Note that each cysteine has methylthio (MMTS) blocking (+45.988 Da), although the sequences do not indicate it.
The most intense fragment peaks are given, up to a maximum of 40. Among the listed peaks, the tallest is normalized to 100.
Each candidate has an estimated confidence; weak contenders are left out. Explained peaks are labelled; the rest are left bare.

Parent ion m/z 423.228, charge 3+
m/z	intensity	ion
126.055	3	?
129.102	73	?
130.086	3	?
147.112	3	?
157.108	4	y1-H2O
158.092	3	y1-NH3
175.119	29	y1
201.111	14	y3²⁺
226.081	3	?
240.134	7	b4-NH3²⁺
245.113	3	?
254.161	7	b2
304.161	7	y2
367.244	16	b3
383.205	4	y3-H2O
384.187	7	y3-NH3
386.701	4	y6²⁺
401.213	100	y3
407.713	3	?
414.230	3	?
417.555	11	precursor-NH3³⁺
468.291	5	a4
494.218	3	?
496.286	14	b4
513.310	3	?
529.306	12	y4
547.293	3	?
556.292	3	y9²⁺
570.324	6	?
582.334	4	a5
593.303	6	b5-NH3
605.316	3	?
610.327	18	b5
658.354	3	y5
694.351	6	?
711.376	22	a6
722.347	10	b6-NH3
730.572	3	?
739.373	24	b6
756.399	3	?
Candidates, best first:
1. RPLENEKPER, 0.99
Mods: none
Theoretical neutral mass: 1266.6680 Da
Intensity explained: 73%
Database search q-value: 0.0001
Protein match: Uncharacterized protein (AXG93_4472s1020, A0A176VGU2)
Protein positions: 660-669
Neutral mass: 1266.662 Da

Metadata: The origin of the sample is Marchantia polymorpha. Digestion of the proteins employed trypsin. Acquisition details: instrument Orbitrap Exploris 480, fragmentation HCD.